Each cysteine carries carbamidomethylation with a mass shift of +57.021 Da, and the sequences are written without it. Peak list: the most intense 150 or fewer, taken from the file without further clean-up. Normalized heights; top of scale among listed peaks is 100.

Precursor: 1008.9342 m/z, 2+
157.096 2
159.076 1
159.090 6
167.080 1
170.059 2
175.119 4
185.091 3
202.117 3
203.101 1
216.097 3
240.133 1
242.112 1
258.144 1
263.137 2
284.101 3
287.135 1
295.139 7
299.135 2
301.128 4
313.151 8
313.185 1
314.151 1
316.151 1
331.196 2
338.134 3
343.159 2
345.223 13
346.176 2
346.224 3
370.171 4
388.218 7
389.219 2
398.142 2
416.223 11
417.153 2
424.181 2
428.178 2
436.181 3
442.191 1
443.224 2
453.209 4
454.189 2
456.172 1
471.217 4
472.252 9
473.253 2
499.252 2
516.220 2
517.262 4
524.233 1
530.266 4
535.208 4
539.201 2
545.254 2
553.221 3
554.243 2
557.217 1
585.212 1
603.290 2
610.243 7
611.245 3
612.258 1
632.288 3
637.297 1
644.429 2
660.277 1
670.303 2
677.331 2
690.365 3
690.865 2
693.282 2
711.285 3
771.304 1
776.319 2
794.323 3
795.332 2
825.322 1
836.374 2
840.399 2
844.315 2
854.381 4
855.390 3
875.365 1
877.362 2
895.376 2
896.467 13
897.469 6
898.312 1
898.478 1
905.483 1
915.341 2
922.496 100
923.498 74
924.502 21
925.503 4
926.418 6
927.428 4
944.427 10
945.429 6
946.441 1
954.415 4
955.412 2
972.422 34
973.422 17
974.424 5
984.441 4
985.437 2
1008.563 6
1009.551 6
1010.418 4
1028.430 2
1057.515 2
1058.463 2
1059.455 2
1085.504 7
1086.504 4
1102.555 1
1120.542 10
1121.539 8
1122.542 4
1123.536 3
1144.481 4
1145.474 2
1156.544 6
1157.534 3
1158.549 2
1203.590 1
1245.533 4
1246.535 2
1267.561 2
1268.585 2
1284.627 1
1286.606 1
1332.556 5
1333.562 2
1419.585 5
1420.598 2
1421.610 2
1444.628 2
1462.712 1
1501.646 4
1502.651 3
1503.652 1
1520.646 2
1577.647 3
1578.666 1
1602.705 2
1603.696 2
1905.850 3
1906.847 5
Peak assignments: 972.422 y9 | 973.422 y9 iso1 | 1085.504 y10 | 388.218 y4 | 159.090 imm W | 1156.544 y11 | 974.424 y9 iso2 | 1086.504 y10 iso1 | 301.128 b2 | 517.262 y5 | 954.415 y9-H2O | 1501.646 y14 | 1502.651 y14 iso1 | 632.288 y6 | 284.101 b2-NH3 | 331.196 y3 | 499.252 y5-H2O | 1602.705 y15 | 1603.696 y15 iso1 | 955.412 y9-H2O iso1 | 1444.628 y13 | 1267.561 y12-NH3 | 516.220 b4 | 844.315 b7-NH3 | 1028.430 b9-NH3 | 915.341 b8-NH3 | 389.219 y4 iso1 | 417.153 internal GCQA | 398.142 b3-NH3 | 242.112 internal GPS | 1503.652 y14 iso2 | 875.365 y8 | 456.172 internal PS[Formyl]QD | 313.185 y3-H2O | 585.212 internal PS[Formyl]QDE
Rank 1: WNNTGCQALPS[Formyl]QDEGPSK
Assignment confidence: 85%
Modified residues: formylation on S11
Precursor mass error: -5.2 ppm
Backbone bonds with an ion: 12 of 17
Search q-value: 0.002
Protein's organism: Homo sapiens
Order taken from the database: W1-N2, C6-Q7, S11-Q12, P16-K18

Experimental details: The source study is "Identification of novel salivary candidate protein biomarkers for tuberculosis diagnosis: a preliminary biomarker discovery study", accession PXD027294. Sample from Homo sapiens. Sample conditions: material: saliva. Protease used: trypsin. Spectra were recorded on Q Exactive using HCD fragmentation.